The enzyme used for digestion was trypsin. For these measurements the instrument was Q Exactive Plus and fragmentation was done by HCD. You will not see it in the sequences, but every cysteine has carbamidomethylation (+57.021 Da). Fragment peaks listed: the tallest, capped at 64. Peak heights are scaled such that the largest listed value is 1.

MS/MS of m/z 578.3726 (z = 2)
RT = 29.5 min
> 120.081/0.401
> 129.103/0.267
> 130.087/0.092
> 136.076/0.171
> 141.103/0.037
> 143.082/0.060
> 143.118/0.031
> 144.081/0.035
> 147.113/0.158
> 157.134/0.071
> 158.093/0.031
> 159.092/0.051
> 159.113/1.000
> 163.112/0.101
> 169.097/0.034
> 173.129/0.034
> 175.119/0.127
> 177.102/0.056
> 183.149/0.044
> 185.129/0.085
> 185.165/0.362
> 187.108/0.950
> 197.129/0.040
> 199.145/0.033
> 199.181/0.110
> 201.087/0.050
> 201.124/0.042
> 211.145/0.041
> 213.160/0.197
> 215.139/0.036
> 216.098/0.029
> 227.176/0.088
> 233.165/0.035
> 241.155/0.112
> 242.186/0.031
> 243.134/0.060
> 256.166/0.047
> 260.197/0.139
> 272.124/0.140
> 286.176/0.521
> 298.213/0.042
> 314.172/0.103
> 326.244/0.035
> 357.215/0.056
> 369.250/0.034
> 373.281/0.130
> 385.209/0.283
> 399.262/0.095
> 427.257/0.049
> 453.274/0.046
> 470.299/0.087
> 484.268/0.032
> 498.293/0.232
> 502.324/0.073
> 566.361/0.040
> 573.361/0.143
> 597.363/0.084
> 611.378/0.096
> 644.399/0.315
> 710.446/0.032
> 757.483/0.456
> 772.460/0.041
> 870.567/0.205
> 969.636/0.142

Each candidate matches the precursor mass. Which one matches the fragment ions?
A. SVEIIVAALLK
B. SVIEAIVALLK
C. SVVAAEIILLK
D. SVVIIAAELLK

D, i.e. SVVIIAAELLK.

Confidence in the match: 99%
Peak labels: {"y1-H2O": 129.103, "y1-NH3": 130.087, "int(AA)": 143.082, "y1": 147.113, "int(IA-CO)": 157.134, "a2": 159.113, "b2-H2O": 169.097, "int(IA)": 185.129, "int(VI-CO)": 185.165, "b2": 187.108, "int(VV)": 199.145, "int(II-CO)": 199.181, "int(AE)": 201.087, "int(VI)": 213.160, "int(EL-CO)": 215.139, "int(II)": 227.176, "y2-H2O": 242.186, "int(EL)": 243.134, "int(IAA)": 256.166, "y2": 260.197, "int(AAE)": 272.124, "b3": 286.176, "int(IIA)": 298.213, "int(AEL)": 314.172, "int(VII)": 326.244, "int(IIAA)": 369.250, "y3": 373.281, "int(IAAE)": 385.209, "b4": 399.262, "int(AELL)": 427.257, "y4": 502.324, "y5": 573.361, "y6": 644.399, "y7": 757.483, "y8": 870.567, "y9": 969.636}